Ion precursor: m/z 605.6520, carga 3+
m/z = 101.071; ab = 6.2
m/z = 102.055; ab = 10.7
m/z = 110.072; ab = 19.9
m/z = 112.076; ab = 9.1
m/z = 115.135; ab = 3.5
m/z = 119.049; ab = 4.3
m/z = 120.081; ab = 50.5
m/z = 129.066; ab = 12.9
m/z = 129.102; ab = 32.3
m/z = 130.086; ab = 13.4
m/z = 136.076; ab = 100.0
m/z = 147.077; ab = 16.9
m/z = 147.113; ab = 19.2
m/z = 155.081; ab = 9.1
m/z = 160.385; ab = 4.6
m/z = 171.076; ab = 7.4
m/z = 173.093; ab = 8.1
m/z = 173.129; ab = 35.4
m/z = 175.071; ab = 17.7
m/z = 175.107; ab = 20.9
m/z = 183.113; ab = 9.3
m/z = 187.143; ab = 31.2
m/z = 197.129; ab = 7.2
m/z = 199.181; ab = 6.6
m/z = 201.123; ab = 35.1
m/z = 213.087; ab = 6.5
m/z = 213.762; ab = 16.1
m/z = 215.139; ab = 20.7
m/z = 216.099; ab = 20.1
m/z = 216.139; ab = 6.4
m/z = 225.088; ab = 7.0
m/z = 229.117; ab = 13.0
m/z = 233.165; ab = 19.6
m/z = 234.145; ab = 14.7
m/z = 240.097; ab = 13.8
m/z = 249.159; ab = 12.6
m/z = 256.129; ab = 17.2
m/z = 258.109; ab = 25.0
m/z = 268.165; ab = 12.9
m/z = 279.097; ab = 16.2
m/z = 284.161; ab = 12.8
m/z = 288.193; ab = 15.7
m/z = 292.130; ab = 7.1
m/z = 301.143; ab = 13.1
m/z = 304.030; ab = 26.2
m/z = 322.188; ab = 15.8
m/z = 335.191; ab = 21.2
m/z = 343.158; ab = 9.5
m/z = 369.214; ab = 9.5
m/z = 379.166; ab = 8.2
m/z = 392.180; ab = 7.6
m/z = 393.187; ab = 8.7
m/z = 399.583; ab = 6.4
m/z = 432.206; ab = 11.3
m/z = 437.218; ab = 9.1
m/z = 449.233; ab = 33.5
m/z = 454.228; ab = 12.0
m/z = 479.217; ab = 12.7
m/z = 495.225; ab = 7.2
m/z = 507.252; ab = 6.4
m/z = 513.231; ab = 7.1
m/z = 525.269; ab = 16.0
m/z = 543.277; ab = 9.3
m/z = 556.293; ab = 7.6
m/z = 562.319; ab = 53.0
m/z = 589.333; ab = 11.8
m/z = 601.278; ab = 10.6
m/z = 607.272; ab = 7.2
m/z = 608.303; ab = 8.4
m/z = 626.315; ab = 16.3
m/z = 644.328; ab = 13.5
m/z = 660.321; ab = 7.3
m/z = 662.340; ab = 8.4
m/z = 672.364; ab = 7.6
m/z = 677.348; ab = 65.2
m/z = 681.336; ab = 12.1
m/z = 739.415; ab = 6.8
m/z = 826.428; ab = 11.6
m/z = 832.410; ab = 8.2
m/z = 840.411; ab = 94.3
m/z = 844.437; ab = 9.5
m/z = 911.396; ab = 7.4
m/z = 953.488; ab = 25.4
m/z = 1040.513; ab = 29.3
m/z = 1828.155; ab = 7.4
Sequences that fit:
1. SSTLTATLSLYDINTSK (confidence 99%)
Modified residues: none
Theoretical neutral mass: 1813.9309 Da
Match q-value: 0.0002
Protein: Tol-Pal system beta propeller repeat protein TolB (tolB, A0AAI8MJC0)
Position in protein: 97-113
Measured neutral mass: 1813.934 Da
Residues the ladder does not order: T3-T7
Matched peaks:
mz,ion
129.10,y1-H2O
130.09,y1-NH3
136.08,Imm-Y
147.08,a2
147.11,y1
155.08,internal TA-H2O
173.09,internal TA
173.13,internal LS-CO
175.07,b2
183.11,internal LS-H2O
187.14,internal TL-CO
197.13,internal TL-H2O
201.12,internal LS
215.14,internal TL
216.10,internal NT
229.12,internal DI
234.15,y2
258.11,b3-H2O
279.10,internal YD
335.19,y3
392.18,internal LYD
432.21,y4-NH3
449.23,y4
479.22,internal SLYD
543.28,b6-H2O
562.32,y5
644.33,b7-H2O
660.32,y6-NH3
662.34,b7
677.35,y6
840.41,y7
844.44,b9-H2O
953.49,y8
1040.51,y9

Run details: Sample: Helicobacter cinaedi CCUG 18818 = ATCC BAA-847. Sample conditions: strain: ATCC BAA-847. For digestion, trypsin was used. Instrument: Q Exactive HF.